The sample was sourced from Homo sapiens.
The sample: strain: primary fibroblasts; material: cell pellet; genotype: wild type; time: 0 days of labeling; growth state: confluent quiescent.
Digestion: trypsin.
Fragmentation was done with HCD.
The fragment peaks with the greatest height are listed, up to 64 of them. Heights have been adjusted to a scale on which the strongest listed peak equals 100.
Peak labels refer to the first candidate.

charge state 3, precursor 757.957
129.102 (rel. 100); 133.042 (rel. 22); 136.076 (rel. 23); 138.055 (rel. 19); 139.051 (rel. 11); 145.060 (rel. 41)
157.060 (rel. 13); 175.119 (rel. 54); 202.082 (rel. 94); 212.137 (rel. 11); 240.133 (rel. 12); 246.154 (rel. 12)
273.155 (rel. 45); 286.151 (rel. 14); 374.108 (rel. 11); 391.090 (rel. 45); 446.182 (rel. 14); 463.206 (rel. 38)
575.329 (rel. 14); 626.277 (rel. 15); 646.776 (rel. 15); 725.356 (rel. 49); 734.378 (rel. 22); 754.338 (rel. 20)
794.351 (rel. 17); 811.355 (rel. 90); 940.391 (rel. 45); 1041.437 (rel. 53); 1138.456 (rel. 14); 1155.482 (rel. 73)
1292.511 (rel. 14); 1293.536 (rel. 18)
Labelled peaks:
- y1, 175.12
- y3, 463.21
- y4, 626.28
- y6, 811.36
- y7, 940.39
- y8, 1041.44
- y9, 1155.48
- y10++, 646.78
- b2, 145.06
- b3, 202.08
- y2-NH3, 286.15
- y3-NH3, 446.18
- y9-NH3, 1138.46
- int. C[Carbamidomethyl]DD, 391.09
- immonium C(cam), 133.04
- immonium Y, 136.08
Best candidate: SGGVC[Carbamidomethyl]DDC[Carbamidomethyl]QHNTEGQYC[Carbamidomethyl]QR isolated at M+1 (confidence 0.90)
Matched intensity: 63%; Source protein: Netrin-4 (NTN4, Q9HB63); Location: 355-373; Organism: Homo sapiens; Neutral mass: 2270.849 Da (M+1 peak)